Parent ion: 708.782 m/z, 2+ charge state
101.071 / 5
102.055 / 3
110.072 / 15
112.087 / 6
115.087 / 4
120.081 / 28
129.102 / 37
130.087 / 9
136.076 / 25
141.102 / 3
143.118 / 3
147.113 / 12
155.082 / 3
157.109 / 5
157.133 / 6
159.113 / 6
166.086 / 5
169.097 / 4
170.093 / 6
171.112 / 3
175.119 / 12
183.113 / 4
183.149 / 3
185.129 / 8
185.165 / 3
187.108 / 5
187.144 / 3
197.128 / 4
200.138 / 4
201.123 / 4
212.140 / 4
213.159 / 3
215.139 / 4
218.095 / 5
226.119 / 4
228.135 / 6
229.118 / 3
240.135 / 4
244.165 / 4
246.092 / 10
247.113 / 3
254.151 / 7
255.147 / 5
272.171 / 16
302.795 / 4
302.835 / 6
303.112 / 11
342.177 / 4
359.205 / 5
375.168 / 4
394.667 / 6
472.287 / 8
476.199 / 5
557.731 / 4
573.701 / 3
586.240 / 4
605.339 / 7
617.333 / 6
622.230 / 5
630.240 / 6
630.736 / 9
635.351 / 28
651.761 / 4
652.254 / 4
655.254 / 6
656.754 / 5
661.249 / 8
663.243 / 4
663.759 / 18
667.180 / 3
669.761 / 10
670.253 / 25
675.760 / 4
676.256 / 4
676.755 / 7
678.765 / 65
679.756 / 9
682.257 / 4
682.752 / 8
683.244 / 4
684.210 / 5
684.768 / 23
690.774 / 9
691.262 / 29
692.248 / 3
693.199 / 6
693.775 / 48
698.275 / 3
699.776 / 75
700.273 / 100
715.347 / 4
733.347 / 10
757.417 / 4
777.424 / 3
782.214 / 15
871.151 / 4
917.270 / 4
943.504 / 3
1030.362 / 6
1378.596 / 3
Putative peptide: NMGYYDYISPR with a calcium ion in place of two protons (+37.947 Da) (unlocalised) (90%)
Organism: Mus musculus
Peak assignments: 700.273 (prec-NH3++), 699.776 (prec-H2O++), 635.351 (y_5+), 136.076 (imm Y), 272.171 (y_2+), 782.214 (b_6+), 175.119 (y_1+), 303.112 (b_3+), 246.092 (b_2+), 472.287 (y_4+), 112.087 (imm R-NH3), 394.667 (y_6++), 359.205 (y_3+), 218.095 (a_2+), 476.199 (y_7++), 255.147 (y_2-NH3+), 157.109 (y_1-H2O+), 651.761 (y_10++), 586.240 (y_9++), 557.731 (y_8++), 342.177 (y_3-NH3+)

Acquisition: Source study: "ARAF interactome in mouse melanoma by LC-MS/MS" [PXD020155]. The sample analysed here came from Mus musculus. Sample details: strain: NRAS-mutated mouse melanoma cells; material: cultured melanoma cells; medium: HAM F-12 with 10% fetal bovine serum; extract: anti-ARAF immunoprecipitation, on-bead tryptic digest. The protease used was trypsin. Peptides were fragmented with HCD and the spectra were recorded on Q Exactive HF-X.